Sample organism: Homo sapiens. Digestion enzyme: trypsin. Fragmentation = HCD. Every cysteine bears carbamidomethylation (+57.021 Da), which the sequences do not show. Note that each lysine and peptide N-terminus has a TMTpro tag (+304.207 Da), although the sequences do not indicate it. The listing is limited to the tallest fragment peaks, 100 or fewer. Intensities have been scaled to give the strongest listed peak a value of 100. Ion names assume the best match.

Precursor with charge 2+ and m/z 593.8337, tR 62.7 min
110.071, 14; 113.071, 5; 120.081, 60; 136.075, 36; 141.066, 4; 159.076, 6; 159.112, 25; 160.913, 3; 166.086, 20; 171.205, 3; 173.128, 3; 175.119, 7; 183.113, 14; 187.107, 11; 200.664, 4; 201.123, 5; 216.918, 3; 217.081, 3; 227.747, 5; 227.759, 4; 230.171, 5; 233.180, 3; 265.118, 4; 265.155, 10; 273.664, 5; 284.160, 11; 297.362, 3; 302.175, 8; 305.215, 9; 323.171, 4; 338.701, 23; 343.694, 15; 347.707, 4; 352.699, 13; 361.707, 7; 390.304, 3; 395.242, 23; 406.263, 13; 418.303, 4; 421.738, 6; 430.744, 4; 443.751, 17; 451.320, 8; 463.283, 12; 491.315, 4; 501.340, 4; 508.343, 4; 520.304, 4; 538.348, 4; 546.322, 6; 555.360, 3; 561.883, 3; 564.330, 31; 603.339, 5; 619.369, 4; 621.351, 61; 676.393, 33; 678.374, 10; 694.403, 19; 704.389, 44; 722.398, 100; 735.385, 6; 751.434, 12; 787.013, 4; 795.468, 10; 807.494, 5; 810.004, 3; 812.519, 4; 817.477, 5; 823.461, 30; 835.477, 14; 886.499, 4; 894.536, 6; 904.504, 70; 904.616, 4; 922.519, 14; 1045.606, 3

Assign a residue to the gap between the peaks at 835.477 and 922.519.
The gap amounts to 87.042; the matching residue is serine (S) at residue mass 87.032.

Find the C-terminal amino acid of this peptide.
Phenylalanine (F).

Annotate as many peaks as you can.
b(5): 722.398
b(7)-H2O: 904.504
b(4): 621.351
F immonium: 120.081
b(5)-H2O: 704.389
b(3): 564.330
internal SV-CO: 159.112
y(1): 166.086
a(5): 694.403
b(6): 835.477
b(7): 922.519
internal LS-H2O: 183.113
b(1): 406.263
b(2): 463.283
internal SV: 187.107
y(2): 265.155
cleaved tag: 305.215
internal GT: 159.076
b(3)-H2O: 546.322
internal LS: 201.123
b(6)-H2O: 817.477
b(4)-H2O: 603.339
internal GT-H2O: 141.066
internal LS-CO: 173.128

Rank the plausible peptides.
TGTGTLSVF
P(correct): 0.99

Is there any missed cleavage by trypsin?
There are none.

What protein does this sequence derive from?
Thymidylate synthase (TYMS, P04818), residues 51 to 59.

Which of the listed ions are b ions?
b1, b2, b3, b4, b5, b6 and b7.